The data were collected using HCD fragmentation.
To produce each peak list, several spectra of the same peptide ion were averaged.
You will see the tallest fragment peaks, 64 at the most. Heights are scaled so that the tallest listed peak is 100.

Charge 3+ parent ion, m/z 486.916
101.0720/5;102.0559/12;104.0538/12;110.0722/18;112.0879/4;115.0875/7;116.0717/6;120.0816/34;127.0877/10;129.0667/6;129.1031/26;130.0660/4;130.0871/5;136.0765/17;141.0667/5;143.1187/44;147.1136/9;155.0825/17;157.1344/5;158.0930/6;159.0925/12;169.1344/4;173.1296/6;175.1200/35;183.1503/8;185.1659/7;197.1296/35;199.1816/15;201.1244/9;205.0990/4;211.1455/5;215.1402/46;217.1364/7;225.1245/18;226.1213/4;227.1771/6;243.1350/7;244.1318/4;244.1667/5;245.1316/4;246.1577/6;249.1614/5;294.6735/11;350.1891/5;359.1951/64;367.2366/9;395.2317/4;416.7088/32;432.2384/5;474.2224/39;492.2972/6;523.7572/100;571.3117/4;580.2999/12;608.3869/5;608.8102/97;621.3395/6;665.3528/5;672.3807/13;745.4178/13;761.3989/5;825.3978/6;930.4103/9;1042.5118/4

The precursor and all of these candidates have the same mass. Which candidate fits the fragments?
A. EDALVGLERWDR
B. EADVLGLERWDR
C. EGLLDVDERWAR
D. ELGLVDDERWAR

D; ELGLVDDERWAR.

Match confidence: very high, 99%
Labelled peaks: 175.12 is y1 | 246.16 is y2 | 432.24 is y3 | 294.67 is y4 2+ | 359.20 is y5 2+ | 416.71 is y6 2+ | 474.22 is y7 2+ | 523.76 is y8 2+ | 580.30 is y9 2+ | 608.81 is y10 2+ | 665.35 is y11 2+ | 243.14 is b2 | 158.09 is y1-NH3 | 571.31 is y4-NH3 | 350.19 is y5-H2O 2+ | 930.41 is y7-NH3 | 225.12 is b2-H2O | 395.23 is b4-H2O | 102.06 is a1 | 215.14 is a2 | 112.09 is Imm-R-NH3 | 159.09 is Imm-W